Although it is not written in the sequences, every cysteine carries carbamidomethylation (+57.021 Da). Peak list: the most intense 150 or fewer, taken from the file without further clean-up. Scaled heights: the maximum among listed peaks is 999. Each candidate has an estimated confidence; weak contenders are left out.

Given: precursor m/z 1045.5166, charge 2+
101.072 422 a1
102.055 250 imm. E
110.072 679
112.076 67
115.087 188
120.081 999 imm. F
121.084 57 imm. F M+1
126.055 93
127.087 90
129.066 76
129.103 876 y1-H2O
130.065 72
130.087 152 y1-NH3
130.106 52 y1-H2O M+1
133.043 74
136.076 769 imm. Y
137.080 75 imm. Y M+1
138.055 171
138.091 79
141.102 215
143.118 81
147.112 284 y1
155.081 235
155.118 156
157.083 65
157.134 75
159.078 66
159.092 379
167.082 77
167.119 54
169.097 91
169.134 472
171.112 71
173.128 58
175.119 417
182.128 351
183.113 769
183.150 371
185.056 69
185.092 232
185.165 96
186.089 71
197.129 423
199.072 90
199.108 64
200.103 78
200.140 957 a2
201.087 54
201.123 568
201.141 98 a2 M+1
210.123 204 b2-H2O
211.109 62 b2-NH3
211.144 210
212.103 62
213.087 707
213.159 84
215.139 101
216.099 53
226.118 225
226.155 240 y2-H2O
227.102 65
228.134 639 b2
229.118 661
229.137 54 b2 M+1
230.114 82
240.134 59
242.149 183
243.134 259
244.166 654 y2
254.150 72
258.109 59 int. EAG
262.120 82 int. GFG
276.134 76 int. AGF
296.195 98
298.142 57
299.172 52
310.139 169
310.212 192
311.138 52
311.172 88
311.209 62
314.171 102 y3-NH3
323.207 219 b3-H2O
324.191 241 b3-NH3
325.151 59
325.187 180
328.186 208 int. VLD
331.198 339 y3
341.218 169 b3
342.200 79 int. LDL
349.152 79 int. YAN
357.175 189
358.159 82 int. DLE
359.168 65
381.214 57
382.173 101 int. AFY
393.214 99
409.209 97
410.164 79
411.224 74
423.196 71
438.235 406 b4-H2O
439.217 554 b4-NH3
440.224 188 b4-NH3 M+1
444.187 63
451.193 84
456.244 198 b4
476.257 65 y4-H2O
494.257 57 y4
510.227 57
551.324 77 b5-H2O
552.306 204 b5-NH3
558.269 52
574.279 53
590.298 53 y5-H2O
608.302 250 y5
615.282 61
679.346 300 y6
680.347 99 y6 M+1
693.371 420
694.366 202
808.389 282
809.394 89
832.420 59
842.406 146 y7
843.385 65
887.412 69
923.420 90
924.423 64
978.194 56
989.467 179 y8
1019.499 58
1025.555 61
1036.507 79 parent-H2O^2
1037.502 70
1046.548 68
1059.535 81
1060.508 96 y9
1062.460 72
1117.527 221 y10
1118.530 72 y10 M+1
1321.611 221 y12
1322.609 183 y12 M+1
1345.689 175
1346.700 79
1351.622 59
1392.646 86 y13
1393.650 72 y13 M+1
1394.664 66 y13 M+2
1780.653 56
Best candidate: QVLDLEAGFGAFYANYSPK (secure)
Theoretical neutral mass: 2089.0157 Da; Precursor mass error: +1.4 ppm; Bond coverage: 15 of 18; Measured neutral mass: 2089.019 Da; Residues the ladder does not order: Q1-V2, L5-E6, G8-F9

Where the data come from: The sample was prepared from Homo sapiens. enzyme=trypsin. Precursor fragmentation: HCD.